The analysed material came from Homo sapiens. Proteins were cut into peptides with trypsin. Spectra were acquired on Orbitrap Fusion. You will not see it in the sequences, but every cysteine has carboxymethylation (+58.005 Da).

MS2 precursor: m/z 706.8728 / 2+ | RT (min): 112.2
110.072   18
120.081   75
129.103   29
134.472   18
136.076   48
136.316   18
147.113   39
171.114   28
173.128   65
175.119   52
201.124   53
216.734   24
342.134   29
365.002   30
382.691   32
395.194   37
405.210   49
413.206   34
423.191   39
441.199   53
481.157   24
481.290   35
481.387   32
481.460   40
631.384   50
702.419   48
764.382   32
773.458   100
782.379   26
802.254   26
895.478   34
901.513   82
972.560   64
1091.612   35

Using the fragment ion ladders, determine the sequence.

Precursor m/z 706.8728 at 2+ works out to 1411.731 Da neutral mass.

y series | from C-terminus | start H2O + H+ (19.018):
y1 175.119: +156.101 = R
y3 405.210: +230.091 = a gap that may be E + T, or M + V (this step gives no order)
y5 631.384: +226.174 = a mass that would fit L/I + L/I
y6 702.419: +71.035 = A
y7 773.458: +71.039 = A
y8 901.513: +128.055 = Q
y9 972.560: +71.047 = A
Delta (MH+ - last y): 440.18 = a gap of unknown composition

b series, N-terminal end first, starting from the mass of a proton (1.007):
b? 342.134: +341.127 = a gap of unknown composition
b? 441.199: +99.065 = V
b? 782.379: +341.180 = a gap of unknown composition

Sequence with mass gaps: (341.127 Da)VAQAA(226.174 Da)(230.091 Da)R.

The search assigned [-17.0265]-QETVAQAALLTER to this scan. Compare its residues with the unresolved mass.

Gap 341.127 -> [-17.0265]-QET (341.122)
Gap 226.174 -> LL (226.168)
Gap 230.091 -> TE (230.090)
Peptide mass: 1411.731 Da (calculated).

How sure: firm
Assignments: 773.458 (y(7)+), 901.513 (y(8)+), 173.128 (internal TV-CO), 972.560 (y(9)+), 441.199 (b(4)+), 201.124 (internal TV), 175.119 (y(1)+), 631.384 (y(5)+), 405.210 (y(3)+), 702.419 (y(6)+), 423.191 (b(4)-H2O+), 413.206 (a(4)+), 342.134 (b(3)+), 171.114 (internal VA), 782.379 (b(8)+)